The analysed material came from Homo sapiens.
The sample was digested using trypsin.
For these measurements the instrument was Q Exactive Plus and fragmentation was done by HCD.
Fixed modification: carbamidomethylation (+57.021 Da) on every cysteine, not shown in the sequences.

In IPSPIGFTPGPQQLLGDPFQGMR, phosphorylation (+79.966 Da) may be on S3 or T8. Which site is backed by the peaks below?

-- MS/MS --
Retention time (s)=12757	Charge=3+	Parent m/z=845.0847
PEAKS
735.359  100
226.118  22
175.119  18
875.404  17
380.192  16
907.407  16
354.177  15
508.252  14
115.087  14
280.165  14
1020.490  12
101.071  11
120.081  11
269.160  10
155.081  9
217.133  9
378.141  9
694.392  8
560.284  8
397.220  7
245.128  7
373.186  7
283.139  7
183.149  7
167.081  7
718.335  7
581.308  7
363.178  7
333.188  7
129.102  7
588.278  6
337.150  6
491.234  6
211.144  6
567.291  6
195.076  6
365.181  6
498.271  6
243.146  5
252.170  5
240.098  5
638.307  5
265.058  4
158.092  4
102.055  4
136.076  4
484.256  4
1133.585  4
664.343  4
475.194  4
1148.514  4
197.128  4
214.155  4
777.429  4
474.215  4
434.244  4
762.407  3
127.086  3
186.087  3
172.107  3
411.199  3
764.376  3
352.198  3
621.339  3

The site is S3: IPS[Phospho]PIGFTPGPQQLLGDPFQGMR. Agreement with b3 at 378.141, b4 at 475.194 and b5 at 588.278 is found for S3 but not for T8.

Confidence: almost certain
Fragment assignments:
101.07: imm(Q)
120.08: imm(F)
127.09: internal PG-CO
155.08: internal PG
158.09: y1-NH3
175.12: y1
183.15: a2
186.09: internal QG
211.14: b2
217.13: internal PF-CO
226.12: internal PQ
245.13: internal PF
265.06: internal PS[Phospho]
280.17: b3-H3PO4
283.14: internal GPQ
354.18: internal PQQ
363.18: y3
373.19: internal PFQ
378.14: b3
380.19: internal PGPQ
411.20: internal GPQQ
474.22: y4-NH3
475.19: b4
491.23: y4
508.25: internal PGPQQ
560.28: a5
567.29: y10^2+
588.28: b5
638.31: y5
694.39: b7-H3PO4
718.34: y6-NH3
735.36: y6
875.40: b8-H2O
907.41: y8
1020.49: y9
1133.59: y10